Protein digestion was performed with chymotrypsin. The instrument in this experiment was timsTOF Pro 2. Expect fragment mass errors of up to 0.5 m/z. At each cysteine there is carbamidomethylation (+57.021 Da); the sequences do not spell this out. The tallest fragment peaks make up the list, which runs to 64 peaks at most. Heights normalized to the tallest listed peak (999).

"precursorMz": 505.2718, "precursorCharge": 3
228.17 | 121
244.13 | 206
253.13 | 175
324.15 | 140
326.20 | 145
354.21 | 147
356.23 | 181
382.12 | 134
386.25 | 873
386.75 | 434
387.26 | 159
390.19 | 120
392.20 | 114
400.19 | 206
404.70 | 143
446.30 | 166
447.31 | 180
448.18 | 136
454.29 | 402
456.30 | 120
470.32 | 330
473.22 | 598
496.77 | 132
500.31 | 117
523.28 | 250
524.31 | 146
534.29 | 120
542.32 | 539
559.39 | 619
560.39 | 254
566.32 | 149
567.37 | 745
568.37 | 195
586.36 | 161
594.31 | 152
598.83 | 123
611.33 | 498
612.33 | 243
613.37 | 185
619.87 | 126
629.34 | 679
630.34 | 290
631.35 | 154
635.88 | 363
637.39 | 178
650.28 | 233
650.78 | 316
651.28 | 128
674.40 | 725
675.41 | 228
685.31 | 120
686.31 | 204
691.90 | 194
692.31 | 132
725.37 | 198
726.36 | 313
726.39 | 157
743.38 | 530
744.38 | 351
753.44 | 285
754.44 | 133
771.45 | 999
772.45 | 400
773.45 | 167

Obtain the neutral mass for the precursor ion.
Evaluating 3 × (m/z − 1.00728) gives 1512.794 Da.

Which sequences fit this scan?
DQVKASNPDLKLW, probability 0.99

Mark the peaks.
244.13 = b_2; 386.25 = y_6^2+; 446.30 = y_3; 454.29 = b_4-17; 542.32 = b_5; 559.39 = y_4; 560.39 = y_4 M+1; 586.36 = y_10^2+; 598.83 = b_11^2+; 629.34 = b_6; 630.34 = b_6 M+1; 635.88 = y_11^2+; 674.40 = y_5; 675.41 = y_5 M+1; 725.37 = b_7-18; 743.38 = b_7; 771.45 = y_6; 772.45 = y_6 M+1